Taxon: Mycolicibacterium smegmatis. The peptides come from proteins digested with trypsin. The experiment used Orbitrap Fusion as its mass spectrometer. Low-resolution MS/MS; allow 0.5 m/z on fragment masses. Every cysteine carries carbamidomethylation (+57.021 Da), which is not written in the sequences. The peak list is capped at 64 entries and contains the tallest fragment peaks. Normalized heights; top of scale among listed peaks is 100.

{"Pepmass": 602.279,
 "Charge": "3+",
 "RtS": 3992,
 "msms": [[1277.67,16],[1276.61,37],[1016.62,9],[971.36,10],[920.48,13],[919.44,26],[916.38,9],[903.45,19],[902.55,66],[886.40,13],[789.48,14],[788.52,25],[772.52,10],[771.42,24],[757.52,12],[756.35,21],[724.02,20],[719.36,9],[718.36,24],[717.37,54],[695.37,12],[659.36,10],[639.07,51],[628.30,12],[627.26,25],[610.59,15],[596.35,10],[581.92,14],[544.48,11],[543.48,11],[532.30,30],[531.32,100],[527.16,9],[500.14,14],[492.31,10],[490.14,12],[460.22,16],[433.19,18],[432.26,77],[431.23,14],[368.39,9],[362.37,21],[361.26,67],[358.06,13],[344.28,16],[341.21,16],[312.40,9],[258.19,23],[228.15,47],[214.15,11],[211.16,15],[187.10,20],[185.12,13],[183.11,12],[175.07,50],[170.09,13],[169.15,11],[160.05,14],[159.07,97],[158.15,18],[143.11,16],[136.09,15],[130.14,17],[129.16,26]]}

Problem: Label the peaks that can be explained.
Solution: 136.09: immonium Y; 158.15: y1-NH3; 159.07: immonium W; 175.07: y1; 211.16: b2-NH3; 228.15: b2; 341.21: b3-H2O; 361.26: y2; 362.37: y2 isotope; 460.22: y6^2; 490.14: y3; 581.92: y8^2; 596.35: precursor-H2O^3; 610.59: y9^2; 627.26: y4; 628.30: y4 isotope; 639.07: y10^2; 695.37: y11^2; 724.02: y12^2; 756.35: y5; 757.52: y5 isotope; 886.40: b9; 919.44: y6; 920.48: y6 isotope; 1276.61: y10; 1277.67: y10 isotope

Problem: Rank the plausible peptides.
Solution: VQMGIGGGWYEHEWR
Confidence: high, 99%
Close rivals: nothing close

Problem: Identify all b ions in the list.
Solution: b2 and b9.